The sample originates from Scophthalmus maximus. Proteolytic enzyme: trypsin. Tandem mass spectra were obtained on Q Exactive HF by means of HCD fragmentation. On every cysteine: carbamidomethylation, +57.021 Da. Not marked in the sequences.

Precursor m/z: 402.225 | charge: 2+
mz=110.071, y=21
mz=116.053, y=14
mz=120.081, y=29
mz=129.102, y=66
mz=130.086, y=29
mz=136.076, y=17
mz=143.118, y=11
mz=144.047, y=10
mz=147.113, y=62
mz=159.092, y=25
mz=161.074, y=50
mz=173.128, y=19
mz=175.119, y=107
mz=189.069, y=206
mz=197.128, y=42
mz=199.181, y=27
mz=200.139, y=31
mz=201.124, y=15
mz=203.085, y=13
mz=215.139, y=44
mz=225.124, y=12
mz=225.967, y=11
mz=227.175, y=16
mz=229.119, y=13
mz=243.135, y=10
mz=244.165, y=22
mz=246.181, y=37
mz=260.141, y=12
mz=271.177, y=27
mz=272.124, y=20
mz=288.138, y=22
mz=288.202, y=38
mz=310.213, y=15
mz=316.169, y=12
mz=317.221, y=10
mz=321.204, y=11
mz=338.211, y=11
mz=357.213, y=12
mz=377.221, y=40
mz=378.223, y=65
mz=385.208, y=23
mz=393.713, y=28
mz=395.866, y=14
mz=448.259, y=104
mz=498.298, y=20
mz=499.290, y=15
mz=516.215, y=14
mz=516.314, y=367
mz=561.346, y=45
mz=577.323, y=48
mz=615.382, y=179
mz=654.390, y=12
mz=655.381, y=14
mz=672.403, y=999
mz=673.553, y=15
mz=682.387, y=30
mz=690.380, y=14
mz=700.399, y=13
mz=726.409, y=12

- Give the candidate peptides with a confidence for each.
  MGVDIIR - 99%

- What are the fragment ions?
  a2 (161.074) | y1 (175.119) | b2 (189.069) | internal II-CO (199.181) | internal DI-CO (201.124) | internal II (227.175) | internal DI (229.119) | a3 (260.141) | y2-NH3 (271.177) | internal GVD (272.124) | b3 (288.138) | y2 (288.202) | internal GVDI (385.208) | parent-NH3++ (393.713) | y4-H2O (498.298) | y4-NH3 (499.290) | y4 (516.314) | y5 (615.382) | y6-H2O (654.390) | y6-NH3 (655.381) | y6 (672.403)

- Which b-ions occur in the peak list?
  b2 and b3.

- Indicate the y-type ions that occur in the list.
  y1, y2, y4, y5 and y6.